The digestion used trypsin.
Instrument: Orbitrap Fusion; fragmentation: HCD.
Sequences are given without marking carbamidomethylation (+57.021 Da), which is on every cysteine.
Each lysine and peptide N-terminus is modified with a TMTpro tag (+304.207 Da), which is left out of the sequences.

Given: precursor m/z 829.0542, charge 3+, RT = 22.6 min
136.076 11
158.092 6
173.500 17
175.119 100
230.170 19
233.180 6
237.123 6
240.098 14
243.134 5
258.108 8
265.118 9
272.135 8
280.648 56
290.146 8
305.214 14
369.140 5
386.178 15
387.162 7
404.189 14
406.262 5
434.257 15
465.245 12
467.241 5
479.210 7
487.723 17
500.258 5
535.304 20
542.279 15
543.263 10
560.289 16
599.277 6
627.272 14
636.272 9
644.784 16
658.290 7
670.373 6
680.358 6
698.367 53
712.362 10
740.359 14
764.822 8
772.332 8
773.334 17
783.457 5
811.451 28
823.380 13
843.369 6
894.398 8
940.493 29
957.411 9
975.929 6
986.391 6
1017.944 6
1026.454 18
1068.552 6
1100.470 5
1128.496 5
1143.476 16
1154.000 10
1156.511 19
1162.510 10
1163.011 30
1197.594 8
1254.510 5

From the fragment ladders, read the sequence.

A neutral mass of 2484.141 Da follows from the precursor at m/z 829.0542 with charge 3+.

y fragments, read from the C-terminus, starting with one water and one proton (19.018):
y1 175.119: +156.101 = R
y2 290.146: +115.027 = D
y3 404.189: +114.043 = N
y4 560.289: +156.100 = R
Whole peptide (MH+) minus the last y ion: 1924.86 = a stretch that the mass alone does not identify

In the b series, reading runs from the N-terminus and begins at a proton (1.007):
b1 434.257: +433.250 = E with the terminal +304.21
b2 535.304: +101.047 = T
b3 698.367: +163.063 = Y
b4 811.451: +113.084 = L/I
b5 940.493: +129.042 = E
b6 1068.552: +128.059 = Q
b7 1197.594: +129.042 = E

The complement of y 560.289 lies 728.27 from b 1197.594: a stretch that the mass alone does not identify

That gives ETYLEQE[728.27 Da]RNDR; these steps do not settle the rest. Read L as L or I.

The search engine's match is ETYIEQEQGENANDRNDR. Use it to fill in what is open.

QGENAND weighs 728.273, for the gap of 728.27.
Its calculated mass is 2484.144 Da, and the precursor gives 2484.141.

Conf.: 99%
Peak annotations: 175.119 (y1); 280.648 (y4²⁺); 698.367 (b3); 940.493 (b5); 811.451 (b4); 535.304 (b2); 1026.454 (y17²⁺); 487.723 (y8²⁺); 773.334 (y13²⁺); 1143.476 (y10-NH3); 644.784 (y11²⁺); 560.289 (y4); 386.178 (y3-H2O); 434.257 (b1); 542.279 (y4-H2O); 305.214 (whole tag); 404.189 (y3); 240.098 (EQ-H2O internal); 823.380 (prec-NH3³⁺); 136.076 (imm. Y); 543.263 (y4-NH3); 957.411 (y8-NH3); 265.118 (TY internal); 636.272 (y11-NH3²⁺); 258.108 (EQ internal); 764.822 (y13-NH3²⁺); 290.146 (y2); 772.332 (y6-NH3); 1197.594 (b7); 272.135 (y2-H2O); 894.398 (y15²⁺); 387.162 (y3-NH3); 479.210 (y8-NH3²⁺); 658.290 (y5-NH3); 237.123 (TY-CO internal); 670.373 (a3); 843.369 (y7-NH3); 680.358 (b3-H2O); 1068.552 (b6); 975.929 (y16²⁺); 158.092 (y1-NH3); 1017.944 (y17-NH3²⁺); 783.457 (a4); 243.134 (IE internal); 406.262 (a1)